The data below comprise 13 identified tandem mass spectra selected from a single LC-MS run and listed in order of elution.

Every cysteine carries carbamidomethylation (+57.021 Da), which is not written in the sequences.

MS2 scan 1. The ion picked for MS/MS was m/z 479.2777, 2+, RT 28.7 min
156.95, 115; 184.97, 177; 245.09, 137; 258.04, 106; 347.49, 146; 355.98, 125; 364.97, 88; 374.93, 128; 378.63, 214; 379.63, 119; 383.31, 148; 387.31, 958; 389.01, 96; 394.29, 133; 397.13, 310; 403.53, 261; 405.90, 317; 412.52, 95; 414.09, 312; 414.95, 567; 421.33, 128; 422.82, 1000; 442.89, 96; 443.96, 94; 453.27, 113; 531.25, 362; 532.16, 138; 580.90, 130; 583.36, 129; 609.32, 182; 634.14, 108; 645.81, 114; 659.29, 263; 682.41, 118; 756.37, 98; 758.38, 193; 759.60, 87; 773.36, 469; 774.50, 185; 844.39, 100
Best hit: LANKRVQE, probability 85% / IANQRVKE, probability 15%
Different peptides fit this precursor.
Elemental formula: C40H72N14O13 | Precursor error: +0.5 ppm | Observed mass: 956.541 Da
Fragment assignments (first sequence): 531.25 [y4]; 659.29 [y5]; 773.36 [y6]; 387.31 [y6++]; 844.39 [y7]; 422.82 [y7++]; 184.97 [b2]; 583.36 [b5]; 682.41 [b6]; 405.90 [b7++]; 258.04 [y2-H2O]; 756.37 [y6-NH3]; 532.16 [y4 iso1]; 774.50 [y6 iso1]

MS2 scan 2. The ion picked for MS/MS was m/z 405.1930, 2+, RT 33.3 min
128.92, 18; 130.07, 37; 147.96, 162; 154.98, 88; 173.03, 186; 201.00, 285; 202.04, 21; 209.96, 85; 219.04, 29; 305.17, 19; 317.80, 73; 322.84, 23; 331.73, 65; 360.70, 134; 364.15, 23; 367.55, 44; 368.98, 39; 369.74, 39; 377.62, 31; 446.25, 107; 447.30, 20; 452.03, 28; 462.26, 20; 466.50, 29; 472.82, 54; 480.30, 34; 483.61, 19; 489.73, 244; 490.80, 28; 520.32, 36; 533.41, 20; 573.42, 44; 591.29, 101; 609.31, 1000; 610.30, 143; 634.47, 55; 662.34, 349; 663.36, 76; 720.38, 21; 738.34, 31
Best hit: AEYRAAE, probability 99%
Elemental formula: C34H52N10O13 | Precursor error: -0.1 ppm | Observed mass: 808.371 Da
Fragment assignments: 147.96 [y1]; 219.04 [y2]; 446.25 [y4]; 609.31 [y5]; 738.34 [y6]; 369.74 [y6++]; 201.00 [b2]; 364.15 [b3]; 520.32 [b4]; 591.29 [b5]; 662.34 [b6]; 130.07 [y1-H2O]; 720.38 [y6-H2O]; 360.70 [y6-H2O++]; 573.42 [b5-H2O]; 173.03 [a2]; 447.30 [y4 iso1]; 610.30 [y5 iso1]; 663.36 [b6 iso1]

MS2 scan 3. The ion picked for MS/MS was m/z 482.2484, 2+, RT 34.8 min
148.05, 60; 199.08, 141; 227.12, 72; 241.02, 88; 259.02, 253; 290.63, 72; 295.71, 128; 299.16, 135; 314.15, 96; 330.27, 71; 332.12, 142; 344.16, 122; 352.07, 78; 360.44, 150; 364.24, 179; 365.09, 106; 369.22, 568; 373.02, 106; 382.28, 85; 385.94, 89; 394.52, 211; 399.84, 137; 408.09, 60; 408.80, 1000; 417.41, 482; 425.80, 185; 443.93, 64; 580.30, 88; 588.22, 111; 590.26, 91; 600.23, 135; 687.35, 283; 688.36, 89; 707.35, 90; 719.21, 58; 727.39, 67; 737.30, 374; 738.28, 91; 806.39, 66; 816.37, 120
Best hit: ILHSHVEE, probability 99%
Elemental formula: C42H66N12O14 | Precursor error: +0.1 ppm | Observed mass: 962.482 Da
Fragment assignments: 148.05 [y1]; 600.23 [y5]; 737.30 [y6]; 369.22 [y6++]; 425.80 [y7++]; 227.12 [b2]; 364.24 [b3]; 588.22 [b5]; 687.35 [b6]; 344.16 [b6++]; 816.37 [b7]; 408.80 [b7++]; 259.02 [y2-H2O]; 719.21 [y6-H2O]; 199.08 [a2]; 688.36 [b6 iso1]; 738.28 [y6 iso1]

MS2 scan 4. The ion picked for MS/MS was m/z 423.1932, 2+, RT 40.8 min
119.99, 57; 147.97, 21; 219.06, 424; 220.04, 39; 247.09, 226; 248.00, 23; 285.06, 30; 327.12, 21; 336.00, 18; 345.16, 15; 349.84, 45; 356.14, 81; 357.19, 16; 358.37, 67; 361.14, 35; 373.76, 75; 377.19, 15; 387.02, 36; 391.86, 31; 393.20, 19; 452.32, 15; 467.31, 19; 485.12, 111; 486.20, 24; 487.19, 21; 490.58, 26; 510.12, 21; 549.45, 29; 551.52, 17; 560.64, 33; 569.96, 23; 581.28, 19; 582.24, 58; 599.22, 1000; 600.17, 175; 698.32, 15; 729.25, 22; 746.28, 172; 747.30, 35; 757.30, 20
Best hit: VFNEAHE, probability 99%
Elemental formula: C37H52N10O13 | Precursor error: +0.4 ppm | Observed mass: 844.372 Da
Fragment assignments: 147.97 [y1]; 285.06 [y2]; 356.14 [y3]; 485.12 [y4]; 599.22 [y5]; 746.28 [y6]; 373.76 [y6++]; 247.09 [b2]; 361.14 [b3]; 698.32 [b6]; 582.24 [y5-NH3]; 729.25 [y6-NH3]; 219.06 [a2]; 119.99 [immonium F]; 357.19 [y3 iso1]; 486.20 [y4 iso1]; 600.17 [y5 iso1]; 747.30 [y6 iso1]

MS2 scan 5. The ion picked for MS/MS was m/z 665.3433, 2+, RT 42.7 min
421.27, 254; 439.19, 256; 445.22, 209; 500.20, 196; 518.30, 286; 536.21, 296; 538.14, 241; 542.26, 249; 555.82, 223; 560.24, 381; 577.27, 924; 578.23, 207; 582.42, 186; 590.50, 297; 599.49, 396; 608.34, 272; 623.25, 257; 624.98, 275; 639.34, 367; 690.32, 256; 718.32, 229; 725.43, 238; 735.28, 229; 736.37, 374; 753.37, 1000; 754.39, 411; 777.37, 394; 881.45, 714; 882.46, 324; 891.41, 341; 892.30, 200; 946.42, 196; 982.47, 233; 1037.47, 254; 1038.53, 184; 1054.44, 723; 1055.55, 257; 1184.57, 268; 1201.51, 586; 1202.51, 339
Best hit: KFYNSIKTQSN, probability 99%
Elemental formula: C59H92N16O19 | Precursor error: -0.3 ppm | Observed mass: 1328.672 Da
Fragment assignments: 577.27 [y5]; 690.32 [y6]; 777.37 [y7]; 891.41 [y8]; 1054.44 [y9]; 1201.51 [y10]; 439.19 [b3]; 753.37 [b6]; 881.45 [b7]; 982.47 [b8]; 555.82 [b9++]; 599.49 [b10++]; 560.24 [y5-NH3]; 1037.47 [y9-NH3]; 1184.57 [y10-NH3]; 421.27 [b3-H2O]; 536.21 [b4-NH3]; 623.25 [b5-NH3]; 735.28 [b6-H2O]; 736.37 [b6-NH3]; 578.23 [y5 iso1]; 754.39 [b6 iso1]; 882.46 [b7 iso1]; 892.30 [y8 iso1]; 1038.53 [y9-NH3 iso1]; 1055.55 [y9 iso1]; 1202.51 [y10 iso1]

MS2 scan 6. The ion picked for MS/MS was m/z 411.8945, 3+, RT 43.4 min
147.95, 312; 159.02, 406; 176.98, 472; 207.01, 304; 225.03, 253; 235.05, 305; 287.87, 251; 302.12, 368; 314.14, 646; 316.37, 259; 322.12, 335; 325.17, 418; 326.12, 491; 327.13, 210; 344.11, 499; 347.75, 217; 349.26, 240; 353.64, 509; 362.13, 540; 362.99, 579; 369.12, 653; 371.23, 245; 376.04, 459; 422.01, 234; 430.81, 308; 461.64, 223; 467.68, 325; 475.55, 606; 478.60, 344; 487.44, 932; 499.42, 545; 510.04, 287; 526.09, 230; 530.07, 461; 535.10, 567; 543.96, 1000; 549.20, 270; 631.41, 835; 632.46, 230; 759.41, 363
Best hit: HSHLQTRLLE, probability 99%
Elemental formula: C53H88N18O16 | Precursor error: -0.7 ppm | Observed mass: 1232.662 Da
Fragment assignments: 147.95 [y1]; 530.07 [y4]; 631.41 [y5]; 316.37 [y5++]; 759.41 [y6]; 549.20 [y9++]; 225.03 [b2]; 362.13 [b3]; 302.12 [b5++]; 430.81 [b7++]; 287.87 [b7+++]; 487.44 [b8++]; 543.96 [b9++]; 371.23 [y6-H2O++]; 632.46 [y5 iso1]

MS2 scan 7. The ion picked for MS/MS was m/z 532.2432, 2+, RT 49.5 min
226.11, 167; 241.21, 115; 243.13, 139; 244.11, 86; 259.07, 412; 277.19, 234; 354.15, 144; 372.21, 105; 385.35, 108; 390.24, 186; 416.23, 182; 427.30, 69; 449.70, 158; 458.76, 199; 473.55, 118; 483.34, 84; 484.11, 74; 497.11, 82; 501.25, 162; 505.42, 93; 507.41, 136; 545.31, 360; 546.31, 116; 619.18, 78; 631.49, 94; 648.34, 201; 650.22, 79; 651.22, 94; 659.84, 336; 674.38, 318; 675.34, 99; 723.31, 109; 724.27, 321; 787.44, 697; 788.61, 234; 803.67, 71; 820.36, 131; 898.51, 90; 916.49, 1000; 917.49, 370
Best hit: DKTAEELEE, probability 99%
Elemental formula: C43H70N10O21 | Precursor error: +0.1 ppm | Observed mass: 1062.472 Da
Fragment assignments: 277.19 [y2]; 390.24 [y3]; 648.34 [y5]; 820.36 [y7]; 416.23 [b4]; 545.31 [b5]; 674.38 [b6]; 787.44 [b7]; 916.49 [b8]; 458.76 [b8++]; 372.21 [y3-H2O]; 501.25 [y4-H2O]; 226.11 [b2-H2O]; 898.51 [b8-H2O]; 546.31 [b5 iso1]; 675.34 [b6 iso1]; 788.61 [b7 iso1]; 917.49 [b8 iso1]

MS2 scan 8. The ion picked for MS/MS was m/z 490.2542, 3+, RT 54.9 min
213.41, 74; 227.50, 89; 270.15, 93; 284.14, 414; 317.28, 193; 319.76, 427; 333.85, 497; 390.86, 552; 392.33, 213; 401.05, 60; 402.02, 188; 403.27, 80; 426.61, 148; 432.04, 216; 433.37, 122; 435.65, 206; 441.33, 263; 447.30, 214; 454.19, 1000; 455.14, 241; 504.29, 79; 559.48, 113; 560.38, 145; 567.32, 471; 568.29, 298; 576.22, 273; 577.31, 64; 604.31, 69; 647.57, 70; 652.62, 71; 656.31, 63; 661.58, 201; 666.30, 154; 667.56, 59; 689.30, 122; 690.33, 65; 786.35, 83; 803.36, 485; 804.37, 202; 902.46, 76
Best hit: RCHLVNLNKWE, probability 99%
Elemental formula: C64H101N21O17S | Precursor error: +0.2 ppm | Observed mass: 1467.741 Da
Fragment assignments: 576.22 [y4]; 689.30 [y5]; 803.36 [y6]; 402.02 [y6++]; 902.46 [y7]; 454.19 [b3]; 227.50 [b3++]; 567.32 [b4]; 284.14 [b4++]; 666.30 [b5]; 333.85 [b5++]; 390.86 [b6++]; 447.30 [b7++]; 504.29 [b8++]; 661.58 [b10++]; 441.33 [b10+++]; 786.35 [y6-NH3]; 559.48 [b9-H2O++]; 455.14 [b3 iso1]; 577.31 [y4 iso1]; 690.33 [y5 iso1]; 804.37 [y6 iso1]

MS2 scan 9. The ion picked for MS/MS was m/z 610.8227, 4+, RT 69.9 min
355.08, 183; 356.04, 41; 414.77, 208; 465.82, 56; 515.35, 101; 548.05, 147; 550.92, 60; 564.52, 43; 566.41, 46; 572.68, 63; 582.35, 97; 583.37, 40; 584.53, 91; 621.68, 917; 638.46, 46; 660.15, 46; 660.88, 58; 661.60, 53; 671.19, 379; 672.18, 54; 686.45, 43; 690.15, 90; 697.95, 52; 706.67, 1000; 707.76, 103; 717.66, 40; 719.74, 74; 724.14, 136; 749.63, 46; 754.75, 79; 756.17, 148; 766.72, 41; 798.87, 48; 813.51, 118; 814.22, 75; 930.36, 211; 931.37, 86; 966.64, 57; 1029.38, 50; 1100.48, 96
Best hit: VGQGDNDEDVAVPTLVRSKAIKE, probability 99%
Elemental formula: C103H174N30O38 | Precursor error: +0.5 ppm | Observed mass: 2439.262 Da
Fragment assignments: 621.68 [y11++]; 414.77 [y11+++]; 671.19 [y12++]; 706.67 [y13++]; 686.45 [b7]; 930.36 [b9]; 1029.38 [b10]; 515.35 [b10++]; 1100.48 [b11]; 550.92 [b11++]; 756.17 [y14++ or b15++]; 813.51 [y15++ or y7-H2O]; 931.37 [b9 iso1]

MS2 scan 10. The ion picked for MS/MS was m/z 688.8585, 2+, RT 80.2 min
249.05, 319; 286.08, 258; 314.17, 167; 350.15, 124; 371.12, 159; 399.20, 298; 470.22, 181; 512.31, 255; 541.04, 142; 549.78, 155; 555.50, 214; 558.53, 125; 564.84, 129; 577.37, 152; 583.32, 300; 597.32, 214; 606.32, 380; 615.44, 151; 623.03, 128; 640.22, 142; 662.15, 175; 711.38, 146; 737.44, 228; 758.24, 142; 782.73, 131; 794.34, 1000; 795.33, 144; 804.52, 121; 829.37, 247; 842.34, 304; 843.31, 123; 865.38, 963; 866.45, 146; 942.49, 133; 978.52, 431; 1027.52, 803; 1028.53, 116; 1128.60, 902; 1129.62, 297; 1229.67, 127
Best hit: GDLIIAGCKVTTE, probability 99%
Elemental formula: C58H101N15O21S | Precursor error: +0.5 ppm | Observed mass: 1375.702 Da
Fragment assignments: 249.05 [y2]; 350.15 [y3]; 577.37 [y5]; 737.44 [y6]; 794.34 [y7]; 865.38 [y8]; 978.52 [y9]; 286.08 [b3]; 399.20 [b4]; 512.31 [b5]; 583.32 [b6]; 640.22 [b7]; 1027.52 [b10]; 1128.60 [b11]; 564.84 [b11++]; 1229.67 [b12]; 615.44 [b12++]; 371.12 [a4]; 795.33 [y7 iso1]; 866.45 [y8 iso1]; 1028.53 [b10 iso1]; 1129.62 [b11 iso1]

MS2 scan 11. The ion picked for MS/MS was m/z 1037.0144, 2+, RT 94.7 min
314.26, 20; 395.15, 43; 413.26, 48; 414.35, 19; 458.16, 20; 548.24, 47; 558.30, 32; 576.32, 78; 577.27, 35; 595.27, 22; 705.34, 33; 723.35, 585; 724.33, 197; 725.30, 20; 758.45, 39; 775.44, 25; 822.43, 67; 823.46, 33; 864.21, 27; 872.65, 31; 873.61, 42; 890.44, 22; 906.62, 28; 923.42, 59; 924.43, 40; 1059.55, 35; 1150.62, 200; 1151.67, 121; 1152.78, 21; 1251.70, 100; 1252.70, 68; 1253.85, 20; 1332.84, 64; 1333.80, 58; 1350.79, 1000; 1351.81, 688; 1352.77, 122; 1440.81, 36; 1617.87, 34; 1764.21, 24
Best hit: KVASQYTQMITVPDTVYE, probability 90%
Elemental formula: C92H145N21O31S | Precursor error: +0.3 ppm | Observed mass: 2072.014 Da
Fragment assignments: 723.35 [y6]; 822.43 [y7]; 923.42 [y8]; 906.62 [b8]; 1150.62 [b10]; 1251.70 [b11]; 1350.79 [b12]; 705.34 [y6-H2O]; 1332.84 [b12-H2O]; 724.33 [y6 iso1]; 823.46 [y7 iso1]; 924.43 [y8 iso1]; 1151.67 [b10 iso1]; 1252.70 [b11 iso1]; 1351.81 [b12 iso1]

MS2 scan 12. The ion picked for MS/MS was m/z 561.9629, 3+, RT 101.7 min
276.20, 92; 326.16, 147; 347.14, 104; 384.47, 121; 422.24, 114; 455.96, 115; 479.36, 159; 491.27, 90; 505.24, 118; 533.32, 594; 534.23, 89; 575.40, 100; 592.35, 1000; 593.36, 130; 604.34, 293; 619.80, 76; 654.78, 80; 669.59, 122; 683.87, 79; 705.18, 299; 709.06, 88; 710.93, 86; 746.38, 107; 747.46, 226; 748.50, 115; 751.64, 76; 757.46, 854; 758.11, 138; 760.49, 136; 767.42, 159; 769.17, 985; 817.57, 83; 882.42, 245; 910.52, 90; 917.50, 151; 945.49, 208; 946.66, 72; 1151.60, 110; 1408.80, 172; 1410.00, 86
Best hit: VAPPNIPLDYAWAKE, probability 99%
Elemental formula: C80H118N18O22 | Precursor error: +0.0 ppm | Observed mass: 1682.867 Da
Fragment assignments: 276.20 [y2]; 347.14 [y3]; 533.32 [y4]; 604.34 [y5]; 767.42 [y6]; 384.47 [y6++]; 882.42 [y7]; 709.06 [y12++]; 757.46 [y13++]; 479.36 [b5]; 592.35 [b6]; 917.50 [b9]; 1151.60 [b11]; 669.59 [b12++]; 1408.80 [b13]; 705.18 [b13++]; 769.17 [b14++]; 575.40 [b6-NH3]; 534.23 [y4 iso1]; 593.36 [b6 iso1]; 1410.00 [b13 iso1]

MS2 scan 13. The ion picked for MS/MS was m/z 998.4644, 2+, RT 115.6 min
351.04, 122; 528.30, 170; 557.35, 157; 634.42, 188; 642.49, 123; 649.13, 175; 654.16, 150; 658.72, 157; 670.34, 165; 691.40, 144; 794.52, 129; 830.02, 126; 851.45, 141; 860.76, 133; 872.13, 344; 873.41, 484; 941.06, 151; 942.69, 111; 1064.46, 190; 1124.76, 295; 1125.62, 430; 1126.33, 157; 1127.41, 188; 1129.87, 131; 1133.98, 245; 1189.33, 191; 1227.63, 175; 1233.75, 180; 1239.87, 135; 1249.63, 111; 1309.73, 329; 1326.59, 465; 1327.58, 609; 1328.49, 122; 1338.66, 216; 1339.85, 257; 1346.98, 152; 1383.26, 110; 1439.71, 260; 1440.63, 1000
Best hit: VNITELPDEIDVGSYM[Oxidation]NA, probability 90%
Elemental formula: C85H134N20O33S | Precursor error: -0.0 ppm | Observed mass: 1994.914 Da
Fragment assignments: 351.04 [y3]; 872.13 [y8]; 1326.59 [y12]; 1439.71 [y13]; 557.35 [b5]; 670.34 [b6]; 1124.76 [b10]; 1239.87 [b11]; 1338.66 [b12]; 642.49 [a6]

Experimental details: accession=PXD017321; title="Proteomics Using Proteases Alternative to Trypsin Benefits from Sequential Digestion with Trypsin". Taxonomy: Schizosaccharomyces pombe OY26. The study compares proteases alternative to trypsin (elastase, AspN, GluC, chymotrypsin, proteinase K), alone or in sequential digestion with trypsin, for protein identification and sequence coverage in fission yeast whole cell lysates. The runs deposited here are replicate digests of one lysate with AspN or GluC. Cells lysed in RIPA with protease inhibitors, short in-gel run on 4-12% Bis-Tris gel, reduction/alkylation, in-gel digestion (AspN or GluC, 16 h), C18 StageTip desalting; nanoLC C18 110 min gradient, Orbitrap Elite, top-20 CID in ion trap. Experimental condition: strain: oy26; material: whole cell lysate; extract: in-gel digest with GluC. Protein digestion was performed with Glu-C. Instrument = LTQ Orbitrap Elite; fragmentation = CID. Fragment tolerance: 0.5 m/z.